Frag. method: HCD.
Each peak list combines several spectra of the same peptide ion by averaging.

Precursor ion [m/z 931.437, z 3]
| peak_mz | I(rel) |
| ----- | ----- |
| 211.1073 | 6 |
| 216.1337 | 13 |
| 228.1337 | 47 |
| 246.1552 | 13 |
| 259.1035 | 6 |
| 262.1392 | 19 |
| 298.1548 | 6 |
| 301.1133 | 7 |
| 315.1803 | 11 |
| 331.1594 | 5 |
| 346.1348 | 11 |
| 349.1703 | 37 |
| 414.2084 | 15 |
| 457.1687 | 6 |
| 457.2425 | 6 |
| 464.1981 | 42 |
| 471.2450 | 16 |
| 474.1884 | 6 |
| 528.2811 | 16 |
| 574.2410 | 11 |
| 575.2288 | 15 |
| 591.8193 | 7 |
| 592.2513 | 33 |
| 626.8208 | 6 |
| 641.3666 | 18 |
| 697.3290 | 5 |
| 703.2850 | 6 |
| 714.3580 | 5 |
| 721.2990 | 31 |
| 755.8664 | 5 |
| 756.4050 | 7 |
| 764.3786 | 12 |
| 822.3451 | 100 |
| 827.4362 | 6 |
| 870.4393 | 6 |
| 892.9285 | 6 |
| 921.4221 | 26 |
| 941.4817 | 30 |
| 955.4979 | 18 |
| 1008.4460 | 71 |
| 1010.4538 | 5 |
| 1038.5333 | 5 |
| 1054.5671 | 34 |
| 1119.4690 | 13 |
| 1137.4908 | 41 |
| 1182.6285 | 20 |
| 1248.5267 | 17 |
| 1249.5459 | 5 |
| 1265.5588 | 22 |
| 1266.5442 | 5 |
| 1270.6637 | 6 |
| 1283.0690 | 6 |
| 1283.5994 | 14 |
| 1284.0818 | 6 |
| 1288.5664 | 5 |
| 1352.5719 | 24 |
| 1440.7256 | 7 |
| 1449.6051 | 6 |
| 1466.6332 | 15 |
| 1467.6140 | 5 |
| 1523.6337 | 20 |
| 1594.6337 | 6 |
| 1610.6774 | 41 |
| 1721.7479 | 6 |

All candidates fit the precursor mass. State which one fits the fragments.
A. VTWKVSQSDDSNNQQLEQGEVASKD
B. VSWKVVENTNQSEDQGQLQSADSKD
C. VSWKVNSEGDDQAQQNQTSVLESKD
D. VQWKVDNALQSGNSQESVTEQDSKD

D; VQWKVDNALQSGNSQESVTEQDSKD.

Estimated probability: 99%
Annotated peaks:
b2-NH3+ 211.1073
internal SK 216.1337
b2+ 228.1337
internal SGN 259.1035
y2+ 262.1392
internal DNA 301.1133
internal WK 315.1803
y3-H2O+ 331.1594
internal SGNS 346.1348
y3+ 349.1703
b3+ 414.2084
internal KVDN 457.2425
y4+ 464.1981
b8++ 471.2450
internal TEQD 474.1884
y5-H2O+ 574.2410
y5-NH3+ 575.2288
b10++ 591.8193
y5+ 592.2513
b11-NH3++ 626.8208
b5+ 641.3666
y6-H2O+ 703.2850
y6+ 721.2990
b14-NH3++ 755.8664
b6+ 756.4050
b14++ 764.3786
y7+ 822.3451
b7+ 870.4393
b16++ 892.9285
y8+ 921.4221
b8+ 941.4817
y9+ 1008.4460
y19-NH3++ 1010.4538
b9+ 1054.5671
y10-H2O+ 1119.4690
y10+ 1137.4908
b10+ 1182.6285
y11-NH3+ 1248.5267
y11-NH3+ 13C 1249.5459
y11+ 1265.5588
y11+ 13C 1266.5442
y23++ 1283.0690
y12+ 1352.5719
b13+ 1440.7256
y13-NH3+ 1449.6051
y13+ 1466.6332
y13+ 13C 1467.6140
y14+ 1523.6337
y15+ 1610.6774